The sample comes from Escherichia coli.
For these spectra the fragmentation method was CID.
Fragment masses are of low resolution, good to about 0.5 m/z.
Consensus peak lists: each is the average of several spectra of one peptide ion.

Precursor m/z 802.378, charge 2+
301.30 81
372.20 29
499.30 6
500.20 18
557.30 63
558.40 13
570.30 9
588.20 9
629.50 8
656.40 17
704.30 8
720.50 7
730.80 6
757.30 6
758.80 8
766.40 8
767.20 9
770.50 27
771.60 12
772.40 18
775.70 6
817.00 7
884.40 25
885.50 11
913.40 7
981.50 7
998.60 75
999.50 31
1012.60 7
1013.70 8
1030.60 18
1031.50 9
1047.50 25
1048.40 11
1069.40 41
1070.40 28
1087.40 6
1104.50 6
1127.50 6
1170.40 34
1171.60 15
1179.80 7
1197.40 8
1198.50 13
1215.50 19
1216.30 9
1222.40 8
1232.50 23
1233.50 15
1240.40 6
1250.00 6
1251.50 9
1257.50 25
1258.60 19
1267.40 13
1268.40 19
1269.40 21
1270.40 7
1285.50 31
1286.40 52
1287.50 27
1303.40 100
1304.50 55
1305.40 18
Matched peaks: y3 (301.30), y4 (372.20), y6 (500.20), y7 (557.30), y7 13C (558.40), b7-H2O (588.20), y14(2+) (629.50), y8 (656.40), b8 (720.50), y17(2+) (758.80), y9 (770.50), y9 13C (771.60), y10 (884.40), y10 13C (885.50), y11-NH3 (981.50), y11 (998.60), y11 13C (999.50), b11 (1047.50), b11 13C (1048.40), y12 (1069.40), y12 13C (1070.40), b12-NH3 (1087.40), b12 (1104.50), y13 (1170.40), y13 13C (1171.60), b14-NH3 (1215.50), b14-NH3 13C (1216.30), b14 (1232.50), b14 13C (1233.50), y14 (1257.50), y14 13C (1258.60), b15-H2O (1285.50), b15 (1303.40), b15 13C (1304.50)
Top candidate: SGAMSTANNNVGGAAPGK (confidence 99%)
PTMs: none
Chemical formula: C63H106N22O25S
Calculated mass: 1602.7420 Da
Explained intensity: 72%
Cleavages seen: 12 of 17
Source protein: Bacteriophage adsorption protein A (nfrA, P31600)
Species: Escherichia coli
Residues whose order the peaks leave open: G2-M4, G13-A14, P16-K18